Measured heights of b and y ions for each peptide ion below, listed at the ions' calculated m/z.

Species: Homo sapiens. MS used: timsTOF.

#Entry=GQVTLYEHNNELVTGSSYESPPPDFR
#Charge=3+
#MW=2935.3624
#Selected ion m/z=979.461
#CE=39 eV
> [364.690:100.00] y_6²⁺
> [499.287:38.53] b_5
> [534.267:43.70] y_4
> [597.775:61.47] y_10²⁺
> [631.320:51.86] y_5
> [643.294:48.14] b_11²⁺
> [669.802:74.07] y_12²⁺
> [699.836:18.52] b_12²⁺
> [720.326:85.21] y_13²⁺
> [728.373:69.63] y_6
> [749.370:60.01] b_13²⁺
> [799.894:31.10] b_14²⁺
> [815.405:65.19] y_7
> [826.402:62.94] y_15²⁺
> [915.437:86.67] b_17²⁺
> [928.452:37.77] b_8
> [944.447:27.42] y_8
> [947.945:37.77] y_17²⁺
> [996.969:28.15] b_18²⁺
> [1042.495:38.53] b_9
> [1061.490:48.88] b_19²⁺
> [1105.006:49.63] b_20²⁺
> [1107.510:32.59] y_9
> [1138.017:44.43] y_20²⁺
> [1156.538:71.88] b_10
> [1194.543:20.00] y_10
> [1219.548:43.70] y_21²⁺
> [1326.614:62.21] y_23²⁺
> [1381.633:51.12] b_25²⁺
> [1398.665:7.41] b_12
> [1439.644:6.67] y_13
> [1497.733:53.32] b_13
> [1598.781:42.21] b_14

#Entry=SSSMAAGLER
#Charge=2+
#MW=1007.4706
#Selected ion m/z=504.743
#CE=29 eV
> [262.103:25.39] b_3
> [304.162:19.25] y_2
> [464.181:3.21] b_5
> [474.267:30.22] y_4
> [545.304:52.69] y_5
> [616.341:100.00] y_6
> [705.324:5.88] b_8
> [747.382:47.07] y_7
> [834.366:13.37] b_9
> [834.414:55.62] y_8
> [921.446:14.71] y_9

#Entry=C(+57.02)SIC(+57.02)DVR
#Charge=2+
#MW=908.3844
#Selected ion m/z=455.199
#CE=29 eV
> [274.187:79.05] y_2
> [361.154:36.62] b_3
> [389.214:36.62] y_3
> [521.185:49.41] b_4
> [549.245:100.00] y_4
> [636.212:41.28] b_5
> [662.329:79.05] y_5
> [749.361:69.78] y_6

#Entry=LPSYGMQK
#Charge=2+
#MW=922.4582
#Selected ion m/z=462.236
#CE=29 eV
> [211.144:100.00] b_2
> [275.171:60.21] y_2
> [463.233:61.13] y_4
> [626.297:99.07] y_5
> [649.301:53.71] b_6
> [713.329:97.22] y_6
> [810.381:90.72] y_7

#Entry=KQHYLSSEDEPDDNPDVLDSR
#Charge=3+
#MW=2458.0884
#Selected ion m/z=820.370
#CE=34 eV
> [490.262:71.68] y_4
> [609.275:64.79] b_10²⁺
> [621.784:100.00] y_11²⁺
> [704.357:30.81] y_6
> [757.399:30.20] b_6
> [801.410:37.74] y_7
> [829.850:50.93] b_14²⁺
> [895.372:50.29] y_16²⁺
> [915.453:50.93] y_8
> [951.914:25.78] y_17²⁺
> [985.424:59.77] b_17²⁺

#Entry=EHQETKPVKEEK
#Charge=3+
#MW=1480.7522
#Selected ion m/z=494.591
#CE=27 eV
> [276.155:40.36] y_2
> [365.211:100.00] y_6²⁺
> [395.167:38.60] b_3
> [405.198:44.73] y_3
> [524.210:54.39] b_4
> [533.293:47.36] y_4
> [668.331:56.15] b_11²⁺
> [729.414:36.84] y_6
> [753.353:78.08] b_6
> [958.557:36.84] y_8

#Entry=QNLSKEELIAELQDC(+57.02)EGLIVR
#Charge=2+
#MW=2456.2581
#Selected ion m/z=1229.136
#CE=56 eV
> [356.193:17.13] b_3
> [557.377:34.25] y_5
> [846.450:19.86] y_7
> [942.489:100.00] b_8
> [1055.573:30.81] b_9
> [1089.536:25.34] y_9
> [1202.620:32.20] y_10